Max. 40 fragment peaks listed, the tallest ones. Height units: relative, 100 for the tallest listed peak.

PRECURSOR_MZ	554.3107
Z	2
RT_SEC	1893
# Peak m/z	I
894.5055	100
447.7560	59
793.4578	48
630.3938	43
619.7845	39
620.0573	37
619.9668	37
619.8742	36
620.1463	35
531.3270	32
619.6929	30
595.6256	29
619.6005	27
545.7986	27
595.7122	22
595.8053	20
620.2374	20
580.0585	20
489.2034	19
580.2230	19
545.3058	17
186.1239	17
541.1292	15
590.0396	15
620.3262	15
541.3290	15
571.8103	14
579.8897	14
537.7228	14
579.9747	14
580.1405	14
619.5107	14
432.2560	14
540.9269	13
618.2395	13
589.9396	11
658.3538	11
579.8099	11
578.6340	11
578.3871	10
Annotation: y7 (894.5055); y7++ (447.7560); y6 (793.4578); y5 (630.3938); y4 (531.3270); precursor-NH3++ (545.7986); precursor-H2O++ (545.3058); a2 (186.1239); y3 (432.2560); b6-H2O (658.3538)
Leading candidate: NVTYVVKER
Estimated probability: 99%
Theoretical neutral mass: 1106.6084 Da
Error: -1.4 ppm
Explained intensity: 38%
Bond coverage: 5 of 8
Protein match: Filamin-B (FLNB, O75369)
Residues: 2570-2578
Neutral mass: 1106.607 Da

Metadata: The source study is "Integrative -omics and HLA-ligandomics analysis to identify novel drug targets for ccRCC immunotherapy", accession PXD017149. Source organism: Homo sapiens. Conditions of this sample: material: non-tumor kidney tissue; clinical group: non-tumor tissue of ccRCC patient. Protease digestion: not performed. Instrument: LTQ Orbitrap; fragmentation: CID.